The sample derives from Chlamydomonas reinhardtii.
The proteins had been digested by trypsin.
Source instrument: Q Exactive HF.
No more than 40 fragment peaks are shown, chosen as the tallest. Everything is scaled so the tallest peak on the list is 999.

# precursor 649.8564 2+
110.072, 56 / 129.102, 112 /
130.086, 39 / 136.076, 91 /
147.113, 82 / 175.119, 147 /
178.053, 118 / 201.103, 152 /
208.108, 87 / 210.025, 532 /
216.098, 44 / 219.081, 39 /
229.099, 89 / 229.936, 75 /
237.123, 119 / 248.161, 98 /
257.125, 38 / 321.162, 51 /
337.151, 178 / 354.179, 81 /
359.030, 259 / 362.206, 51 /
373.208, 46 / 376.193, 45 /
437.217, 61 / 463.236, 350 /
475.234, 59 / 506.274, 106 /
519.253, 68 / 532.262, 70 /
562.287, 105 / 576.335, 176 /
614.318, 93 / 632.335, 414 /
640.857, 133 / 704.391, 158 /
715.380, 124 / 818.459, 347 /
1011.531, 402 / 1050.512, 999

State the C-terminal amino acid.
K = lysine.

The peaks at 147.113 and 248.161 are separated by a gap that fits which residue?
The interval measures 101.048 and matches threonine (T), residue mass 101.048.

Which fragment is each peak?
147.113,y1
248.161,y2
362.206,y3
576.335,y5
704.391,y6
354.179,b3
129.102,y1-H2O
130.086,y1-NH3
208.108,b2-H2O
337.151,b3-NH3
818.459,b7-H2O
640.857,p-H2O++

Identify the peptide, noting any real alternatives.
{"QPQQLQLTNTK": 0.99}

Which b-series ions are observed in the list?
b3.